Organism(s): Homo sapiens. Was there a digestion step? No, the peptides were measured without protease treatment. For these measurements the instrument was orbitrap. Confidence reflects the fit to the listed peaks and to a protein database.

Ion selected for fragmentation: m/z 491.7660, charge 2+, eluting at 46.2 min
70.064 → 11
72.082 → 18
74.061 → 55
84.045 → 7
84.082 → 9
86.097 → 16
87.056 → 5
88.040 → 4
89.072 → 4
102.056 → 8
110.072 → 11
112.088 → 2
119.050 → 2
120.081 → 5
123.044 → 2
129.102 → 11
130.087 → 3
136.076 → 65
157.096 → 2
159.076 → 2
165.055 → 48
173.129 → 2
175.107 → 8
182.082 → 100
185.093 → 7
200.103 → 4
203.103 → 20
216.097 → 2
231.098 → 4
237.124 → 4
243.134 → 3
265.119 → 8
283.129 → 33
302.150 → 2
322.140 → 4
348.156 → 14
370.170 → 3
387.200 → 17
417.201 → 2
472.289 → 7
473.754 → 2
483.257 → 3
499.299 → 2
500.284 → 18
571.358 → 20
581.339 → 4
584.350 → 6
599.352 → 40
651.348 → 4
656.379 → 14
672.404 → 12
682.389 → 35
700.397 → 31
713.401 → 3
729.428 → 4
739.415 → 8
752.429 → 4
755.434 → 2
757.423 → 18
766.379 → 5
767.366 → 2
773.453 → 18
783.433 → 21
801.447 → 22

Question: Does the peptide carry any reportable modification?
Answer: Modifications to report: none.

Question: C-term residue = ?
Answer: Y, that is, tyrosine.

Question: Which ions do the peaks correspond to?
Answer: 182.082 y1, 283.129 y2, 752.429 y6, 231.098 b2, 387.200 b3, 500.284 b4, 599.352 b5, 700.397 b6, 801.447 b7, 265.119 y2-H2O, 370.170 b3-NH3, 581.339 b5-H2O, 682.389 b6-H2O, 783.433 b7-H2O, 74.061 a1, 203.103 a2, 472.289 a4, 571.358 a5, 672.404 a6, 773.453 a7, 72.082 Imm-V, 84.045 Imm-E-H2O, 86.097 Imm-L/I, 102.056 Imm-E, 112.088 Imm-R-NH3, 136.076 Imm-Y

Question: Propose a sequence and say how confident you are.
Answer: TERIVTTY 0.99

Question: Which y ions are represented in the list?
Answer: y1, y2 and y6.

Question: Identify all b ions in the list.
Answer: b2, b3, b4, b5, b6 and b7.

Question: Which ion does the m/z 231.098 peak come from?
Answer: You are looking at b2 at m/z 231.098, which corresponds to the first 2 residues (TE), charge 1+.

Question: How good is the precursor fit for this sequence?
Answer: Theory gives m/z 491.7638; the error is then +4.4 ppm.